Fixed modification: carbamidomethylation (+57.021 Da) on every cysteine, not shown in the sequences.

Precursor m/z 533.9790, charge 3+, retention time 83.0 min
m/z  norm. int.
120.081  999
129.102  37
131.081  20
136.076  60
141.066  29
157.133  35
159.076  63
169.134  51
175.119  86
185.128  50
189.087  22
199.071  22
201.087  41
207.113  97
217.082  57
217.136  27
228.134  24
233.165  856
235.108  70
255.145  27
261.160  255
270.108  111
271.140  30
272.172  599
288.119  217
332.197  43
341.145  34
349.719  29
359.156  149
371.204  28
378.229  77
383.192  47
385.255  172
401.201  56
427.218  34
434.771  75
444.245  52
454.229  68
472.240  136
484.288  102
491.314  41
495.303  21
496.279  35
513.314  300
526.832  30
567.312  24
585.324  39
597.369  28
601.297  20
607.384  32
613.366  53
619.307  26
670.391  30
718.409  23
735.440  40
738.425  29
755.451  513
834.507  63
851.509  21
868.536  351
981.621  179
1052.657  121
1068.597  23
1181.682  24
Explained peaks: 175.119 -> y1 +R; 272.172 -> y2 +P; 385.255 -> y3 +I; 513.314 -> y4 +Q; 755.451 -> y5 +K(gg); 378.229 -> y5++; 868.536 -> y6 +I; 434.771 -> y6++; 981.621 -> y7 +L; 491.314 -> y7++; 1052.657 -> y8 +A; 526.832 -> y8++; 670.391 -> y11++ +ASE; 261.160 -> b2 +FL; 332.197 -> b3 +A; 619.307 -> b6 +SEA; 255.145 -> y2-NH3; 495.303 -> y4-H2O; 738.425 -> y5-NH3; 851.509 -> y6-NH3; 718.409 -> y12-NH3++; 601.297 -> b6-H2O; 233.165 -> a2; 131.081 -> int(AS-CO); 141.066 -> int(AS-H2O); 157.133 -> int(LA-CO); 159.076 -> int(AS); 185.128 -> int(LA); 189.087 -> int(SE-CO); 199.071 -> int(SE-H2O); 201.087 -> int(EA); 217.082 -> int(SE); 270.108 -> int(ASE-H2O); 288.119 -> int(ASE); 359.156 -> int(ASEA); 371.204 -> int(K(gg)Q); 401.201 -> int(LASE); 484.288 -> int(IK(gg)Q); 597.369 -> int(LIK(gg)Q); 120.081 -> immonium F
Assignment: FLASEALIK(gg)QIPR (confidence 99%)
Share of listed intensity explained: 84%
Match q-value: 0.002
Specificity: one end was not made by the enzyme
Stretches of unproven order: F1-L2, S4-E5

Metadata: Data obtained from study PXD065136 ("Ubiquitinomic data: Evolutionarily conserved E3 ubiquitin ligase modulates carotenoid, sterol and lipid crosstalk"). The sample under study is from Phaffia rhodozyma. Proteins were proteolysed with trypsin. MS instrument: Q Exactive HF-X | fragmentation: HCD.